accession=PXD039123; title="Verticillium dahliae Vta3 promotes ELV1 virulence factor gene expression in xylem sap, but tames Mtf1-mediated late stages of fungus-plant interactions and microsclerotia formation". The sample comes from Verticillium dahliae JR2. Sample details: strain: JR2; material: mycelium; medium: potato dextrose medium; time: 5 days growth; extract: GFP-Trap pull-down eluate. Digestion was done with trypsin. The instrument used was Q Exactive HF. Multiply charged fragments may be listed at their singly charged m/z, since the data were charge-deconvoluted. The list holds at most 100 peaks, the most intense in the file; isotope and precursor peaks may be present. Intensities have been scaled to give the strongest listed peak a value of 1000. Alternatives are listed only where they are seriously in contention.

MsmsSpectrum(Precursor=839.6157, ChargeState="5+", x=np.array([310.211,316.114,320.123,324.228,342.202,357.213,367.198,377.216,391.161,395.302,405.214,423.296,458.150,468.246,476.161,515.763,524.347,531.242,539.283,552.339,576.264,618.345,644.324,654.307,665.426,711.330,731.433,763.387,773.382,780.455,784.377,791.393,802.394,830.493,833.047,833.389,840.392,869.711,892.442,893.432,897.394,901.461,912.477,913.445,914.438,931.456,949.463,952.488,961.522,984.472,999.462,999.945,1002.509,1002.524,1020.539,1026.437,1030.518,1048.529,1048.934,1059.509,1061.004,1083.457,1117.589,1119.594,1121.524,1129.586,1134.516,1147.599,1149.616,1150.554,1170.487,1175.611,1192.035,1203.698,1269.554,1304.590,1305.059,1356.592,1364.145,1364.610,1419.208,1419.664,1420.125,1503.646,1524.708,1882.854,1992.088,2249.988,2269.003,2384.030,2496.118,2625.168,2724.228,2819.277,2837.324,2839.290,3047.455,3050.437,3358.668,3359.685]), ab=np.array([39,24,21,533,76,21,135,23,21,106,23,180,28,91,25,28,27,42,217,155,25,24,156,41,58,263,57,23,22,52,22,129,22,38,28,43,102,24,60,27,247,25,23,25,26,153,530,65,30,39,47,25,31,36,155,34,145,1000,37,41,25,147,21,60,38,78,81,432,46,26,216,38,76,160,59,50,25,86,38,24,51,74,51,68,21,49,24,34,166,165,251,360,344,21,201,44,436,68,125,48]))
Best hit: SKGEELFTGVVPILVELDGDVNGH(cam)KFSVSGEGEGDATYGK (uncertain); or SKGEELFTGVVPILVELDGDVNGHK(cam)FSVSGEGEGDATYGK (outside chance)
The peaks do not settle the modification site.
Neutral mass: 4193.042 Da
Ion assignments (first sequence): y3 = 367.198, y4 = 468.246, y5 = 539.283, y6 = 654.307, y7 = 711.330, y9 = 897.394, y10 = 1026.437, y11 = 1083.457, y12 = 1170.487, y13 = 1269.554, y14 = 1356.592, y15 = 1503.646, y18 = 1882.854, y22++ = 1134.516, y23++ = 1192.035, y24 = 2496.118, y25 = 2625.168, y26 = 2724.228, y27 = 2837.324, y29 = 3047.455, b5 = 531.242, b6 = 644.324, b7 = 791.393, b8 = 892.442, b9 = 949.463, b10 = 1048.529, b11 = 1147.599, y22-H2O = 2249.988, b7-H2O = 773.382, b9-H2O = 931.456, b10-H2O = 1030.518, b10-H2O++ = 515.763, b11-H2O = 1129.586, a10 = 1020.539, internal VPI = 310.211, internal GEE = 316.114, internal PIL = 324.228, internal LVE = 342.202, internal TGVV = 357.213, internal FTGV = 405.214, internal VPIL = 423.296, internal PILVE = 552.339, internal PILVEL = 665.426